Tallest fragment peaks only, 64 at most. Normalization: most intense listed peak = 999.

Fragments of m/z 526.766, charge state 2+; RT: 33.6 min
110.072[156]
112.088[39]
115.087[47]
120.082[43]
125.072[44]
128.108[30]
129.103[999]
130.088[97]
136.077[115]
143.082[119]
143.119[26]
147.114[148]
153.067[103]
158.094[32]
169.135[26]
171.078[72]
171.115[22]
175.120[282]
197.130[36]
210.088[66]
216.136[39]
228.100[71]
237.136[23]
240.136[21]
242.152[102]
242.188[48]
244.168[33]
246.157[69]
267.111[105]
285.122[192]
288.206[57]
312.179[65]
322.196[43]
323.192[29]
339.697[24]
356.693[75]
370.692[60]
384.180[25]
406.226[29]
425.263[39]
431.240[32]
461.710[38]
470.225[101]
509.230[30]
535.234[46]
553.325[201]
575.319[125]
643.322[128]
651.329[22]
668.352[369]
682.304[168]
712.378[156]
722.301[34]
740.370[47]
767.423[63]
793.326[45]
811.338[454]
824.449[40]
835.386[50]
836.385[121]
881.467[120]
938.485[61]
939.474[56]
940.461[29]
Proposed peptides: {"LKEFC(cam)EAR": "99%"}
Mods: carbamidomethylation on C5
Elemental formula: C45H73N13O14S
Share of listed intensity explained: 22%
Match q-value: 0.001
Neutral mass: 1051.517 Da
Order not shown by the fragments: C5-E6
Peak assignments: immonium R-NH3 at 112.088, immonium F at 120.082, y1-NH3 at 158.094, y1 at 175.120, b2 at 242.188, y2 at 246.157, y7-NH3(2+) at 461.710, y7(2+) at 470.225, y4 at 535.234, y5 at 682.304, y6-H2O at 793.326, y6 at 811.338

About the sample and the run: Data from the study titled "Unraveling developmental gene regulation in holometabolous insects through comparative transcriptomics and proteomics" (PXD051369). Organism: Bombyx mori. Peptides were produced with trypsin as the protease. Acquired on Orbitrap Exploris 480 with HCD.